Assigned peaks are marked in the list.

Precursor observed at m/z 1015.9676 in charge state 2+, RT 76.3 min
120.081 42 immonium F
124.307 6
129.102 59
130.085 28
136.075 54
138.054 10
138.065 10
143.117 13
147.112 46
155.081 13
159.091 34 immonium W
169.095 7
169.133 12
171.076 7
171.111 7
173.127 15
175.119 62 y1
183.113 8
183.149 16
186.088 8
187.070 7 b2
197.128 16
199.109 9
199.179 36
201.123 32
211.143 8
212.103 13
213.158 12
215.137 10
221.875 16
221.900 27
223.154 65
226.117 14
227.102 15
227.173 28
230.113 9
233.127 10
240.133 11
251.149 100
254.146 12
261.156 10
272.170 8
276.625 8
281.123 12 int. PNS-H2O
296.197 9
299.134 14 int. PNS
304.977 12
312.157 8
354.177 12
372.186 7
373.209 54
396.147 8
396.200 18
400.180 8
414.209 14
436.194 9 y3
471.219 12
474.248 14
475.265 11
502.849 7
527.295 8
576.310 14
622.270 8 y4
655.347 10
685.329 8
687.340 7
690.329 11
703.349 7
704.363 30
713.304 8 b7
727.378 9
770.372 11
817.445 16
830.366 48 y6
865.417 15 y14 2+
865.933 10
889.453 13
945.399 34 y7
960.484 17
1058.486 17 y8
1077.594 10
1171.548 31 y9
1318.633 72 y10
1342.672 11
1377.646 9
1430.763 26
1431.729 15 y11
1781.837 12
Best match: ADDPNSIFLIDHAWTC(cam)R
Assignment confidence: 99%
Modified residues: carbamidomethylation on C16
Molecular formula: C89H131N25O28S
Precursor mass error: -5.4 ppm
Matched intensity: 26%
Bonds covered: 11 of 16
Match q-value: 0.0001
Observed mass: 2029.921 Da
Order not shown by the fragments: A1-D2, P4-S6, H12-A13, T15-C16

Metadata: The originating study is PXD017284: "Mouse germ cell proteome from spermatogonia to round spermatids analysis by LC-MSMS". Origin (species): Mus musculus. Conditions of this sample: material: male germ cells; fraction: fraction 2. The protein sample was treated with trypsin for digestion. The measurements used Q Exactive HF as the mass spectrometer and HCD for fragmentation.